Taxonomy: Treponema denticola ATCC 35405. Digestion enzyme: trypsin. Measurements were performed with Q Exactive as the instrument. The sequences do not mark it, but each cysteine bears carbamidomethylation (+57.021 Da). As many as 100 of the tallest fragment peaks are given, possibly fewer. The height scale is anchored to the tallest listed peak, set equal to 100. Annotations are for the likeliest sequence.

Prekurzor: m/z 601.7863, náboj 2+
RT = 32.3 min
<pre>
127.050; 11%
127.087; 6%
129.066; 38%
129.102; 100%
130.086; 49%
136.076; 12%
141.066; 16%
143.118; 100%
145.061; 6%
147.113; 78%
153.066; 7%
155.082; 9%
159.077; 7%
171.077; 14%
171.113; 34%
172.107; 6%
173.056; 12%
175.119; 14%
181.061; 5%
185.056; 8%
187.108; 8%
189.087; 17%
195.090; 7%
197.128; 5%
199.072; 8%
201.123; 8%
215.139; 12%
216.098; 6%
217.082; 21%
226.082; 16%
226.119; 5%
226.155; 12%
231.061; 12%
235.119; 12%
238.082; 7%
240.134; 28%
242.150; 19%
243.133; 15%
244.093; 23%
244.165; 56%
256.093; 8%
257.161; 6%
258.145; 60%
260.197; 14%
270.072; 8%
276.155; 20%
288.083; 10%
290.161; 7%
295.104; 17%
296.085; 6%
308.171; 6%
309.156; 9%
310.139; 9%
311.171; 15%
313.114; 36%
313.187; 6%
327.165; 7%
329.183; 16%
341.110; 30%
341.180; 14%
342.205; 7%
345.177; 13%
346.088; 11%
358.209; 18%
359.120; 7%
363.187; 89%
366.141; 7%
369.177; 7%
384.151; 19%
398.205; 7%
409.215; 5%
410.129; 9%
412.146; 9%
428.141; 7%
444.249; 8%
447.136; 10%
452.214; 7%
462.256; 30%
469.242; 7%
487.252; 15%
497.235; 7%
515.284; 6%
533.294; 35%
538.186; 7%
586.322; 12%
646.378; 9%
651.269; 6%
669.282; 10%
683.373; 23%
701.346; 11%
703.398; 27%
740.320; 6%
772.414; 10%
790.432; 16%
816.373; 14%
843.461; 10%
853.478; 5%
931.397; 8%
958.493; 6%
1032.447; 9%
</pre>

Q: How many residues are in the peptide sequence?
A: 11 residues.

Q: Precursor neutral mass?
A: With 1.00728 as the proton mass, (m/z − 1.00728) × 2 = 1201.558 Da.

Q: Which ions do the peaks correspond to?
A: 143.12: a2, 129.10: y1-H2O, 147.11: y1, 244.17: y2, 130.09: y1-NH3, 171.11: b2, 358.21: y3, 487.25: y4, 816.37: y7, 341.18: y3-NH3, 226.16: y2-H2O, 586.32: y5, 346.09: internal DDD, 701.35: y6, 447.14: internal TDDD, 1032.45: y9, 931.40: y8, 369.18: b4-H2O, 469.24: y4-H2O

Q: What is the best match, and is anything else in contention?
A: GITDDDVENPK 0.90

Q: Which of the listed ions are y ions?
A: y1, y2, y3, y4, y5, y6, y7, y8 and y9.